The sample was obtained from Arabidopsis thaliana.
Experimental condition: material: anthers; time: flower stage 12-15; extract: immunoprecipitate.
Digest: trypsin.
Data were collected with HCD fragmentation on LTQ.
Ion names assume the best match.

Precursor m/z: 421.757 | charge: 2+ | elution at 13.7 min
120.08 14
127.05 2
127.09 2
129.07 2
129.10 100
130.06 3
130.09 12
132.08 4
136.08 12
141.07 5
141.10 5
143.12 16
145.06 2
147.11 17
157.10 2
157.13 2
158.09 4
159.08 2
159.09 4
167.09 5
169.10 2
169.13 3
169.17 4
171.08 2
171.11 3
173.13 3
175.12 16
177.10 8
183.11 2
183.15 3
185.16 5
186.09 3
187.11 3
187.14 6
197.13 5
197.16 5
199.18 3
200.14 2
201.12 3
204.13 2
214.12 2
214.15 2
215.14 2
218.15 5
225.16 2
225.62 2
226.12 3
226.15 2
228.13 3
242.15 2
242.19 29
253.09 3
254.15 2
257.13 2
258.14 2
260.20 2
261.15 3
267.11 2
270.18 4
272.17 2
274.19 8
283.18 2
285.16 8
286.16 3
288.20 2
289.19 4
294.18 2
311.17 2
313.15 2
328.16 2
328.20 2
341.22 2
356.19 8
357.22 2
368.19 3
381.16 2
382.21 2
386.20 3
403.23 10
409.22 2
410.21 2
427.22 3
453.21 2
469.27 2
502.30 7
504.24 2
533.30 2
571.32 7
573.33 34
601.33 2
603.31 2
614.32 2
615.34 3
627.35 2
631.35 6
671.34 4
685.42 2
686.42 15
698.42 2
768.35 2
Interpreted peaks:
129.10,a(1)
130.09,y(1)-NH3
143.12,int. AV-CO
147.11,y(1)
157.10,b(1)
158.09,int. NA-CO
171.11,int. AV
186.09,int. NA
200.14,y(2)-H2O
201.12,y(2)-NH3
214.12,int. VN
218.15,y(2)
242.19,a(2)
257.13,int. NAA
270.18,b(2)
285.16,int. AVN
289.19,y(3)
341.22,b(3)
356.19,int. AVNA
386.20,y(4)-NH3
403.23,y(4)
502.30,y(5)
573.33,y(6)
686.42,y(7)
Proposed sequence: [+57.0215]-VLAVNAAK (strong)
Monoisotopic mass: 841.5022 Da; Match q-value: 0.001; Observed mass: 841.499 Da; Residues whose order the peaks leave open: none